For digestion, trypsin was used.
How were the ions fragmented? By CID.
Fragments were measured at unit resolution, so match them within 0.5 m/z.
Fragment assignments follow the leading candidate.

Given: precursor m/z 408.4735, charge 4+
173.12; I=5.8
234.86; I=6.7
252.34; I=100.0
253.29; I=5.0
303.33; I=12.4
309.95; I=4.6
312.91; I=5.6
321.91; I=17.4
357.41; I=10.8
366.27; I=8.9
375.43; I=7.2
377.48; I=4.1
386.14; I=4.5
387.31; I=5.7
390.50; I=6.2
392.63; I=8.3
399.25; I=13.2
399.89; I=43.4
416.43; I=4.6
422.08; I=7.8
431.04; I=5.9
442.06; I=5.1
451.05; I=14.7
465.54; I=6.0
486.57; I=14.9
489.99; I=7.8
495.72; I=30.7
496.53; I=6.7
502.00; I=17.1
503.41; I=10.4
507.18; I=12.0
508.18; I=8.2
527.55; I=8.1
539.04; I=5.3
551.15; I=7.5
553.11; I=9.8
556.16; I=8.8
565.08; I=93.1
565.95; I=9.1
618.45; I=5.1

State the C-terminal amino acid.
Lysine [K].

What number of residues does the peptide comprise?
Its length is 14 residues.

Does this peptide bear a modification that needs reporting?
No, nothing to report.

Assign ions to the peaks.
451.05 y_7++, 507.18 y_8++, 565.08 y_9++, 173.12 b_3++, 503.41 b_5, 252.34 b_5++, 618.45 b_6, 366.27 b_7++, 495.72 b_13+++, 399.25 b_4-NH3

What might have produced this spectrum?
EKSASDLQRELINK (95%)

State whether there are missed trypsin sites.
2 missed: after K2 and R9.